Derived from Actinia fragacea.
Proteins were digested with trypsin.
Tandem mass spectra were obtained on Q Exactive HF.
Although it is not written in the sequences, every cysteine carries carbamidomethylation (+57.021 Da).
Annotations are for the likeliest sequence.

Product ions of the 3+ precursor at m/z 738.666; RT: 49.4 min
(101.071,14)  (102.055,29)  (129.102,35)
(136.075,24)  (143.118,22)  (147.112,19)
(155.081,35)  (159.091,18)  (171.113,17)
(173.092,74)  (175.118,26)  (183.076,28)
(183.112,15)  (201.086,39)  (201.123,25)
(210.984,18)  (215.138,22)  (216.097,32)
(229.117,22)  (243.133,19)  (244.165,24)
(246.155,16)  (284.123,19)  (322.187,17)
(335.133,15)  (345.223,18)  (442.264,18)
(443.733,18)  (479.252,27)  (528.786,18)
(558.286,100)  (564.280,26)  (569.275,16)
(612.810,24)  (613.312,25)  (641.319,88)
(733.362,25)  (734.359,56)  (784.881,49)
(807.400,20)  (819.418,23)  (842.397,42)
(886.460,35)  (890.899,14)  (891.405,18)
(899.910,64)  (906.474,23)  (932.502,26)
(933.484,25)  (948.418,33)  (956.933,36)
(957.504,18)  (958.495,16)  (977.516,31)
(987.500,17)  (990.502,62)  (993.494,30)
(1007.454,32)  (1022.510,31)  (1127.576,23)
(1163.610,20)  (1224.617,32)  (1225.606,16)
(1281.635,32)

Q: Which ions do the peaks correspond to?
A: 175.118 y1 +R; 246.155 y2 +A; 345.223 y3 +V; 733.362 y6 +MQE; 933.484 y8 +SL; 990.502 y9 +G; 564.280 y10²⁺ +H; 1224.617 y11 +P; 612.810 y11²⁺; 1281.635 y12 +G; 641.319 y12²⁺; 734.359 y13²⁺ +W; 784.881 y14²⁺ +T; 842.397 y15²⁺ +D; 899.910 y16²⁺ +D; 956.933 y17²⁺ +N; 1007.454 y18²⁺ +T; 201.086 b2 +EA; 890.899 y16-H2O²⁺; 891.405 y16-NH3²⁺; 948.418 y17-NH3²⁺; 183.076 b2-H2O; 284.123 b3-H2O; 102.055 a1; 173.092 a2; 143.118 int VA-CO; 155.081 int GP; 171.113 int VA; 183.112 int SL-H2O; 201.123 int SL; 216.097 int TN; 229.117 int EV; 101.071 imm(Q); 159.091 imm(W); 613.312 y11²⁺ 13C

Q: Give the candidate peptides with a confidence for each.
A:
#1 EATNDDTWGPHGSLMQEVAR: very strong